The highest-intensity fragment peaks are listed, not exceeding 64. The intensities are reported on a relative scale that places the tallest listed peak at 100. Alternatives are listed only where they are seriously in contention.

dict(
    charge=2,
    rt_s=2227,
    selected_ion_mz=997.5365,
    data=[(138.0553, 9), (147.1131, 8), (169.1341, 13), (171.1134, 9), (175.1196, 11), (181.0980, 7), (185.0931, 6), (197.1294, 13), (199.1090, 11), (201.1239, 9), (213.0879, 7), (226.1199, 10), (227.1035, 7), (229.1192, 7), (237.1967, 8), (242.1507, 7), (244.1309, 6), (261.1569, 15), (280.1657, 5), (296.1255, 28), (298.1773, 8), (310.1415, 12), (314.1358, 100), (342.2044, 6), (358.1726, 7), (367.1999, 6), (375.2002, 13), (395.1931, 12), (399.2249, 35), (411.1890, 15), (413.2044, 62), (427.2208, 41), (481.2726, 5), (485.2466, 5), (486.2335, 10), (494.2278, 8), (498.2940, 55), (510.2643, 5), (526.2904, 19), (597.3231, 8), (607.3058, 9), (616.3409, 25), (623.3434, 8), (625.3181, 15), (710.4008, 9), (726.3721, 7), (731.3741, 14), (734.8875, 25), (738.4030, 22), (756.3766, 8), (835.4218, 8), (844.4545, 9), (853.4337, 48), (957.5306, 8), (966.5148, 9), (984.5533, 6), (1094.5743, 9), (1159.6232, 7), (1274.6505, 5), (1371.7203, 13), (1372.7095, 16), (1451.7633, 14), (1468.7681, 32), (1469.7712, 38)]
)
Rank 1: VPTDLPPDTTLLDLQNNK (confidence 99%)
Mods: none
Chemical formula: C87H144N22O31
Monoisotopic mass: 1993.0368 Da
Precursor mass error: +10.9 ppm
Explained intensity: 67%
Bonds covered: 14 of 17
Source protein: Decorin (Dcn, B5APS7)
Taxon: Cavia porcellus
Precursor neutral mass: 1993.058 Da
Order not shown by the fragments: V1-P2, L14-Q15
Peak labels: 147.11 is y(1); 261.16 is y(2); 375.20 is y(3); 616.34 is y(5); 731.37 is y(6); 844.45 is y(7); 957.53 is y(8); 1159.62 is y(10); 1274.65 is y(11); 1371.72 is y(12); 1468.77 is y(13); 734.89 is y(13)^2; 197.13 is b(2); 298.18 is b(3); 413.20 is b(4); 526.29 is b(5); 623.34 is b(6); 835.42 is b(8); 244.13 is y(2)-17; 358.17 is y(3)-17; 485.25 is y(4)-18; 486.23 is y(4)-17; 726.37 is y(13)-17^2; 280.17 is b(3)-18; 395.19 is b(4)-18; 169.13 is a(2); 498.29 is a(5); 296.13 is internal PTD-18; 310.14 is internal PPD; 314.14 is internal PTD; 342.20 is internal LLD; 411.19 is internal PPDT; 427.22 is internal PTDL; 625.32 is internal PPDTTL; 1469.77 is y(13) M+1

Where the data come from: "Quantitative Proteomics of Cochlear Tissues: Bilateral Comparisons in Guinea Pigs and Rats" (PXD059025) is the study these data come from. The study's record names Rattus norvegicus and Cavia porcellus. Sample conditions: run type: fraction series; material: cochlea (whole tissue); health: healthy; extract: SDS-PAGE in-gel trypsin digest; fraction: gel slice 3. Proteins were proteolysed with trypsin. Acquisition: HCD on Q Exactive.